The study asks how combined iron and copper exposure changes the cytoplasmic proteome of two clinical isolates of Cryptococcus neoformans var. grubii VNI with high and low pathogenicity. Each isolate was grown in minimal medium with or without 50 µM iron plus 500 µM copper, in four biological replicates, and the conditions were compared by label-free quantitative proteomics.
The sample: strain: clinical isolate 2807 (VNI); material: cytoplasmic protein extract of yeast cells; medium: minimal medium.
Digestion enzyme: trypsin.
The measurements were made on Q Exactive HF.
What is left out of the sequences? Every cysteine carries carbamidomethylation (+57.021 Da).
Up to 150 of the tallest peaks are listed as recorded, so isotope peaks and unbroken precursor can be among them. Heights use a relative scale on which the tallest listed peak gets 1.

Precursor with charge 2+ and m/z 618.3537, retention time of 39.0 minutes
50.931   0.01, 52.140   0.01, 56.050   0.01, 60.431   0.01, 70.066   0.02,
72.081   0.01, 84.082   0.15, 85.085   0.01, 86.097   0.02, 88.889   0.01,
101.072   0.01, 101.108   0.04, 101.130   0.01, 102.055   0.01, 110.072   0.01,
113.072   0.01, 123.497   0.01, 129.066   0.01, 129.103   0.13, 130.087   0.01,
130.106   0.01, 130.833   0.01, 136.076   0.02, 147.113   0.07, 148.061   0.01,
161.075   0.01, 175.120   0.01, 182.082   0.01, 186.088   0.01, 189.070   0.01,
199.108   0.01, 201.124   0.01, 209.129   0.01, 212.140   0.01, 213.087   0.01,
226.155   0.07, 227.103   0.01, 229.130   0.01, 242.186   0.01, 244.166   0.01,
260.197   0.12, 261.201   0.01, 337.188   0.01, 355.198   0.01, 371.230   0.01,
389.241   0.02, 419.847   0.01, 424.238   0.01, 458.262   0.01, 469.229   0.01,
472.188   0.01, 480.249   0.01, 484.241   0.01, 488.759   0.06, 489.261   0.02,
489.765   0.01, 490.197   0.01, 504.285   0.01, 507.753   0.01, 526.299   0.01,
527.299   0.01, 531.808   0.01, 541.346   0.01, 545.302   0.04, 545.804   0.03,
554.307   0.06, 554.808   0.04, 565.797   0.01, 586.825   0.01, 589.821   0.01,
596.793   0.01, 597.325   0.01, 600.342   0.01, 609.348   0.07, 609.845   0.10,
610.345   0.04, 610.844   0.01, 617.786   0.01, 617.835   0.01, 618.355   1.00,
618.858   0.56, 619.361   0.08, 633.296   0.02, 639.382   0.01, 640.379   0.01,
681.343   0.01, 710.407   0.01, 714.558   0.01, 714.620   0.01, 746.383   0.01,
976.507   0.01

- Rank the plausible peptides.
  KPEELLHEIK (prob. 0.99)

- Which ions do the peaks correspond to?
    147.113 y1
  260.197 y2
  389.241 y3
  526.299 y4
  639.382 y5
  554.307 y9(2+)
  226.155 b2
  355.198 b3
  484.241 b4
  597.325 b5
  710.407 b6
  424.238 b7(2+)
  976.507 b8
  488.759 b8(2+)
  545.302 b9(2+)
  129.103 y1-H2O
  130.087 y1-NH3
  242.186 y2-H2O
  371.230 y3-H2O
  209.129 b2-NH3
  337.188 b3-H2O
  480.249 b8-NH3(2+)
  101.108 a1
  609.348 p-H2O(2+)
  609.845 p-NH3(2+)
  618.355 p(2+)
  199.108 int(PE-CO)
  227.103 int(PE)
  469.229 int(PEEL)
  70.066 immonium P
  84.082 immonium K-NH3
  86.097 immonium L/I
  102.055 immonium E
  110.072 immonium H
  85.085 immonium K-NH3 isotope
  130.106 y1-H2O isotope
  261.201 y2 isotope
  489.261 b8(2+) isotope
  489.765 b8(2+) 2nd isotope
  527.299 y4 isotope
  545.804 b9(2+) isotope
  554.808 y9(2+) isotope
  610.345 p-NH3(2+) isotope
  610.844 p-NH3(2+) 2nd isotope
  618.858 p(2+) isotope
  619.361 p(2+) 2nd isotope

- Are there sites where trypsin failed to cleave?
  No missed sites.

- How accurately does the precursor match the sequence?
  Error in ppm: +0.6 (calculated m/z 618.3533).

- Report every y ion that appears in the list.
  y1, y2, y3, y4, y5 and y9.

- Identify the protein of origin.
  Ribose-5-phosphate isomerase (CNAG_01395, J9VJV4), residues 254 to 263.